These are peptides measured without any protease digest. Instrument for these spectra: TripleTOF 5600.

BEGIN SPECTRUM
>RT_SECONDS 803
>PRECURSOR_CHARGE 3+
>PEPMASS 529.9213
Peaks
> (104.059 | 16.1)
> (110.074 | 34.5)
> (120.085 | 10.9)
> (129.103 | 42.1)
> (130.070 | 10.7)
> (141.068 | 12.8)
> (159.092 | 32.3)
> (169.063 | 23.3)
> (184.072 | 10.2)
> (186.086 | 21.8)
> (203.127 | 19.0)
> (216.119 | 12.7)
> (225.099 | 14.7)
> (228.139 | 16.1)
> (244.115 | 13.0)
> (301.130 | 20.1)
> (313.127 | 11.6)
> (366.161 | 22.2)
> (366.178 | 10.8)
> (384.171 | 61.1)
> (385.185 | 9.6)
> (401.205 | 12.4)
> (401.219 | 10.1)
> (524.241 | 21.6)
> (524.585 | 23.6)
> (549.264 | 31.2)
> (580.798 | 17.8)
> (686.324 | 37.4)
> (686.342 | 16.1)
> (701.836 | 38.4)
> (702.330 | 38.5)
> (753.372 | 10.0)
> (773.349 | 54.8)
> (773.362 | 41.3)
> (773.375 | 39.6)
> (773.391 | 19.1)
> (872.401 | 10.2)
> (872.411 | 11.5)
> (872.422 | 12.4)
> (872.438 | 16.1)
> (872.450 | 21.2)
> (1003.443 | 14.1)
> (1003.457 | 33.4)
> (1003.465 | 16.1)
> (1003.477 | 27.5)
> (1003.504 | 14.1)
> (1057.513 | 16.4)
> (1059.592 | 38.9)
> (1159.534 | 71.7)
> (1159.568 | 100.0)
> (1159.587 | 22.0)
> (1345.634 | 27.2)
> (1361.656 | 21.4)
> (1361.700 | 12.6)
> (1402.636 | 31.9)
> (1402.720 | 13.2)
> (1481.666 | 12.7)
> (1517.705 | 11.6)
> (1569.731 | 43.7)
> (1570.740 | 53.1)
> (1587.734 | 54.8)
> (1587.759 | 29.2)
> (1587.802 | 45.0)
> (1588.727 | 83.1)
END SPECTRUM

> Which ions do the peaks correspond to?
  110.07 imm(H)
  159.09 imm(W)
  169.06 b2-NH3
  186.09 b2
  225.10 b3-H2O
  301.13 internal-GWG
  524.24 prec-NH3+++
  549.26 y5
  686.32 y6
  701.84 y13++
  702.33 y13++ iso1
  773.35 y7
  872.42 y8
  1003.47 y9
  1159.57 y11
  1345.63 y12
  1402.64 y13
  1587.73 prec
  1588.73 prec iso1

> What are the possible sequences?
* ANGWGVMVSHRSGET - 99%

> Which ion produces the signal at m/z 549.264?
It is y5 at m/z 549.264: the last 5 residues (RSGET), charge 1+.